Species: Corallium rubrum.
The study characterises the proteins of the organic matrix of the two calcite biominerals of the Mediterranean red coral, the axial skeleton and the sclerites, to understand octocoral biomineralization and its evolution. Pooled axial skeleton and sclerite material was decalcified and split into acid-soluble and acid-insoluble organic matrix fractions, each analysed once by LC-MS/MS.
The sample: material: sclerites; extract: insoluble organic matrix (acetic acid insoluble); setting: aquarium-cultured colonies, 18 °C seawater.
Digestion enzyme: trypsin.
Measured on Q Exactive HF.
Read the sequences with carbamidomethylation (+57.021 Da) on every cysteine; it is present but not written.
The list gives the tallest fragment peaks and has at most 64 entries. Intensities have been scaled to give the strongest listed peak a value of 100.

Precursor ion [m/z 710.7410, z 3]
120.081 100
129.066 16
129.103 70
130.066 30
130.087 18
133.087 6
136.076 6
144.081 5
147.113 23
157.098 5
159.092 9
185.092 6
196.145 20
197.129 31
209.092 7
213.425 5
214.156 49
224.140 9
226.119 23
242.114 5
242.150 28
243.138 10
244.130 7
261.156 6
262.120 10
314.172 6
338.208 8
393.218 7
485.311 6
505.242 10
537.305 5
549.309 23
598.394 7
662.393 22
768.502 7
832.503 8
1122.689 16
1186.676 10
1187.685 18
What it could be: {"QLLEAFNKPSGLAVLGVM(ox)VK": "very likely, 90%"}
Modified residues: oxidation on M18 | Chemical formula: C97H164N24O27S | Precursor mass error: +4.4 ppm | Share of listed intensity explained: 67% | Stretches of unproven order: Q1-L2, L3-L12, A13-V14, G16-V17, M18-V19
Labelled peaks:
120.081 imm. F
129.103 y1-H2O
130.087 y1-NH3
147.113 y1
157.098 GV internal
185.092 PS internal
214.156 a2
224.140 b2-H2O
242.114 PSG internal
242.150 b2
262.120 FN internal
314.172 LEA internal
338.208 b3-NH3
393.218 y3
485.311 y5-CH4SO
537.305 b5-H2O
549.309 y5
598.394 y6-CH4SO
662.393 y6
768.502 y8-CH4SO
832.503 y8
1122.689 y12-CH4SO